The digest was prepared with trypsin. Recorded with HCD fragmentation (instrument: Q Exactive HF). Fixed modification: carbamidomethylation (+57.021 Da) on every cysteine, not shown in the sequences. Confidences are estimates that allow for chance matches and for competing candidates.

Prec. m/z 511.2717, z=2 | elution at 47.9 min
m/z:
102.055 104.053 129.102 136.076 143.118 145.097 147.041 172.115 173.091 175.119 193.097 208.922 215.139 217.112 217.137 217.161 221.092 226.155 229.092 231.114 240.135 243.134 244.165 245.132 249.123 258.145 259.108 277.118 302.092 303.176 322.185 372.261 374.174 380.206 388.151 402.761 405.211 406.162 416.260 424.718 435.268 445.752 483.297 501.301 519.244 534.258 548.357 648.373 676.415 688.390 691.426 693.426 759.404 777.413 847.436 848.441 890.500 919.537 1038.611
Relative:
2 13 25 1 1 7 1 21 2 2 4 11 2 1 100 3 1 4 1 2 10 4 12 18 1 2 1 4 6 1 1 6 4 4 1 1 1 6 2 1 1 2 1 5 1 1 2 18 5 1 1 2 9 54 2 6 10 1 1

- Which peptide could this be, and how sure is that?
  {"MIEFEKPK": "99%"}

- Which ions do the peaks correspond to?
  imm E = 102.055, imm M = 104.053, y1-H2O = 129.102, int IE-CO = 215.139, a2 = 217.137, y2-H2O = 226.155, int EK-H2O = 240.135, int IE = 243.134, y2 = 244.165, b2 = 245.132, int EF-CO = 249.123, int EK = 258.145, int EF-H2O = 259.108, int EF = 277.118, y3 = 372.261, b3 = 374.174, y6-H2O++ = 380.206, int EFE-H2O = 388.151, int FEK = 405.211, int EFE = 406.162, y7++ = 445.752, y4-H2O = 483.297, y4 = 501.301, int IEFE = 519.244, int EFEK = 534.258, y5 = 648.373, y6-H2O = 759.404, y6 = 777.413, y7 = 890.500

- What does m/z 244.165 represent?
  That's y2 at m/z 244.165, in other words the last 2 residues (PK), charge 1+.

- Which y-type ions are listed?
  y2, y3, y4, y5, y6 and y7.

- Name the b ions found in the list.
  b2 and b3.

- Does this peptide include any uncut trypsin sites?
  The peptide contains none.